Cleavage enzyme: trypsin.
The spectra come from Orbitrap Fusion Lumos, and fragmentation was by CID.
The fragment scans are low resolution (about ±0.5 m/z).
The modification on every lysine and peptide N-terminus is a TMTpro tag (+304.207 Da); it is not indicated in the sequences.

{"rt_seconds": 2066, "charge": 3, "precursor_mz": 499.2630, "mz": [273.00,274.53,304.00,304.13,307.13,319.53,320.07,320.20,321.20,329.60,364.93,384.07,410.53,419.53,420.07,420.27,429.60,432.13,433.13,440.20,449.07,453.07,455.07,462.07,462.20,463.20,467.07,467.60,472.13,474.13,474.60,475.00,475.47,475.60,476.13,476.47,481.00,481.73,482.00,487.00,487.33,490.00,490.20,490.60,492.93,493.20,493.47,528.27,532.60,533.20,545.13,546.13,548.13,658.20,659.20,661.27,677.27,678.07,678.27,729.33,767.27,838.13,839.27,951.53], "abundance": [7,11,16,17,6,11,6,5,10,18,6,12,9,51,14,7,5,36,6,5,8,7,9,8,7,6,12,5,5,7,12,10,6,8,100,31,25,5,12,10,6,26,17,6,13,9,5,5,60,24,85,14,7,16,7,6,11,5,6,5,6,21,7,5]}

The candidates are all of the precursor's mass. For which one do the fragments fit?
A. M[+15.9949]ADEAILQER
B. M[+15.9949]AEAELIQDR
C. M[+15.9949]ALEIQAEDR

Selected: A, M[+15.9949]ADEAILQER.

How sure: 0.99
Assignments: 476.13 (b6++) | 545.13 (y4+) | 532.60 (b7++) | 419.53 (b5++) | 432.13 (y3+) | 838.13 (b5+) | 329.60 (y5++) | 304.13 (y2+) | 658.20 (y5+) | 546.13 (y4+ isotope) | 467.07 (b6-H2O++) | 487.00 (y8++) | 493.20 (p-H2O+++) | 410.53 (b5-H2O++) | 839.27 (b5+ isotope) | 659.20 (y5+ isotope) | 661.27 (b9++) | 433.13 (y3+ isotope) | 767.27 (b4+) | 951.53 (b6+) | 729.33 (y6+) | 429.60 (y7++)